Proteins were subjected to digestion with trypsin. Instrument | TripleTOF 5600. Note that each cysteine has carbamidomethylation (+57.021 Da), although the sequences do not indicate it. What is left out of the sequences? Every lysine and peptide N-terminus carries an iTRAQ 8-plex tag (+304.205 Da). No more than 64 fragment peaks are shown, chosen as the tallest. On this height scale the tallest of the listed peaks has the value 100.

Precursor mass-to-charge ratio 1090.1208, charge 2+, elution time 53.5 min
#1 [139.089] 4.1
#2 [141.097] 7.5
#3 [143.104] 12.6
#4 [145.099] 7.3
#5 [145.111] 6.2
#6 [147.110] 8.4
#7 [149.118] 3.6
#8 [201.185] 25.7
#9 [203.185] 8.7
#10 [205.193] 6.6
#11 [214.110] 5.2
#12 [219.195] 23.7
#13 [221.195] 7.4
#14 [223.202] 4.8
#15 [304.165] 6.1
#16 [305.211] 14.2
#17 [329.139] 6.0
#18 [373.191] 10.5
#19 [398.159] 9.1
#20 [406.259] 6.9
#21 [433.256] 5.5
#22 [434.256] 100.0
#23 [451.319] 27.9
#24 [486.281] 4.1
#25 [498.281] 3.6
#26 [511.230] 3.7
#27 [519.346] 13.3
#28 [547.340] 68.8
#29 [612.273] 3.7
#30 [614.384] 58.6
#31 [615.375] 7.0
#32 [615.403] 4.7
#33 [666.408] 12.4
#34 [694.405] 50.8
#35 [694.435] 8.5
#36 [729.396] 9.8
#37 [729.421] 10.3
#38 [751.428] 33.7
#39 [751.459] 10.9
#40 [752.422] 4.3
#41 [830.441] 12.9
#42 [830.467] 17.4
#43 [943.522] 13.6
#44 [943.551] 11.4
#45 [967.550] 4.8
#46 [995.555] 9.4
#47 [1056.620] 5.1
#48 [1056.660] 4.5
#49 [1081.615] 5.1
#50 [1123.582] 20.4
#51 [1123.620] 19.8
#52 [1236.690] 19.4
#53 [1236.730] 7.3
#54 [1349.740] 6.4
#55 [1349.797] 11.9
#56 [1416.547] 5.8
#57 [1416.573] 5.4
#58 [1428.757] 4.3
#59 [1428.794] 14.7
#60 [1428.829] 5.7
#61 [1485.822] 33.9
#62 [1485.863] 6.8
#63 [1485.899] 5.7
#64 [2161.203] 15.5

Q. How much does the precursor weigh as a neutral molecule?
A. Using (m/z − 1.00728) × 2, the mass is 2178.227 Da.

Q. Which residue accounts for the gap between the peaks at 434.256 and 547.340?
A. A gap of 113.084 fits leucine or isoleucine (L/I), residue mass 113.084.

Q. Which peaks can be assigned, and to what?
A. 451.319 = y1 | 614.384 = y2 | 729.396 = y3 | 830.467 = y4 | 943.551 = y5 | 1056.620 = y6 | 1428.794 = y9 | 1485.822 = y10 | 434.256 = b1 | 547.340 = b2 | 694.405 = b3 | 751.428 = b4 | 995.555 = b6 | 1123.620 = b7 | 1236.690 = b8 | 1349.797 = b9 | 406.259 = a1 | 519.346 = a2 | 666.408 = a3 | 967.550 = a6 | 1081.615 = precursor-NH3 2+ | 305.211 = tag ion

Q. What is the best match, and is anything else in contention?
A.
* EIFGPFQIITDYK (prob. 0.99)

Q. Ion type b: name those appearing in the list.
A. b1, b2, b3, b4, b6, b7, b8 and b9.

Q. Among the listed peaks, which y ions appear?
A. y1, y2, y3, y4, y5, y6, y9 and y10.

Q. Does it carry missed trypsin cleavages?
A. Zero.